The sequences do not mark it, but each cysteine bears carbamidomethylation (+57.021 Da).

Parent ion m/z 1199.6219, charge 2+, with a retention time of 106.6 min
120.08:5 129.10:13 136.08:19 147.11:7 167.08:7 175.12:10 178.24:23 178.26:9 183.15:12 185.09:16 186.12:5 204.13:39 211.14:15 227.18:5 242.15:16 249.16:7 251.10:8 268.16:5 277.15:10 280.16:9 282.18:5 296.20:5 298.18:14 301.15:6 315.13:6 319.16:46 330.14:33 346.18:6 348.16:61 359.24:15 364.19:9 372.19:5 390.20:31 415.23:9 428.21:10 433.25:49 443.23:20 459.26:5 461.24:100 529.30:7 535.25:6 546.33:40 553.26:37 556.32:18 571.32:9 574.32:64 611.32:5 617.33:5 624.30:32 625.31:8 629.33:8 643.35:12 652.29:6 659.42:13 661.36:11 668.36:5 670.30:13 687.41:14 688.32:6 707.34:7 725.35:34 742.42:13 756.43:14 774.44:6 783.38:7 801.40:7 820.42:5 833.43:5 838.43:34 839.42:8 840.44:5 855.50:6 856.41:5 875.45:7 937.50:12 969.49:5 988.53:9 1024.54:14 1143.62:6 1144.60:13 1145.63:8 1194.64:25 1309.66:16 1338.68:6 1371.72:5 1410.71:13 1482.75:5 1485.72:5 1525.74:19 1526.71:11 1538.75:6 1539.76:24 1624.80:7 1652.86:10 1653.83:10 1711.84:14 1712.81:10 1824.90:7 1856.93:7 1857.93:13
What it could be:
#1 IPSYLLSVDTDGLSVLTAYADGK (confidence 0.99)
Formula: C108H172N24O37
Explained intensity: 71%
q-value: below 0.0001
Precursor neutral mass: 2397.229 Da
Order not shown by the fragments: I1-P2, G12-L13
Peak assignments: 129.10 (y1-H2O) | 136.08 (imm(Y)) | 147.11 (y1) | 167.08 (int PS-H2O) | 183.15 (a2) | 185.09 (int PS) | 186.12 (y2-H2O) | 204.13 (y2) | 211.14 (b2) | 227.18 (int LL) | 249.16 (int YL-CO) | 251.10 (int SY) | 277.15 (int YL) | 280.16 (b3-H2O) | 298.18 (b3) | 301.15 (y3-H2O) | 319.16 (y3) | 330.14 (int PSY-H2O) | 346.18 (int SYL-H2O) | 348.16 (int PSY) | 364.19 (int SYL) | 372.19 (y4-H2O) | 390.20 (y4) | 433.25 (a4) | 443.23 (b4-H2O) | 461.24 (b4) | 535.25 (y5-H2O) | 546.33 (a5) | 553.26 (y5) | 556.32 (b5-H2O) | 574.32 (b5) | 624.30 (y6) | 659.42 (a6) | 687.41 (b6) | 707.34 (y7-H2O) | 725.35 (y7) | 756.43 (b7-H2O) | 774.44 (b7) | 820.42 (y8-H2O) | 838.43 (y8) | 855.50 (b8-H2O) | 937.50 (y9) | 988.53 (b9) | 1024.54 (y10) | 1194.64 (y12) | 1309.66 (y13) | 1410.71 (y14) | 1525.74 (y15) | 1624.80 (y16) | 1711.84 (y17) | 1824.90 (y18)

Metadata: The sample material stems from Moorella thermoacetica ATCC 39073. Sample details: strain: ATCC 39073. Digestion enzyme: trypsin. Acquisition details: instrument Orbitrap Fusion Lumos, fragmentation HCD.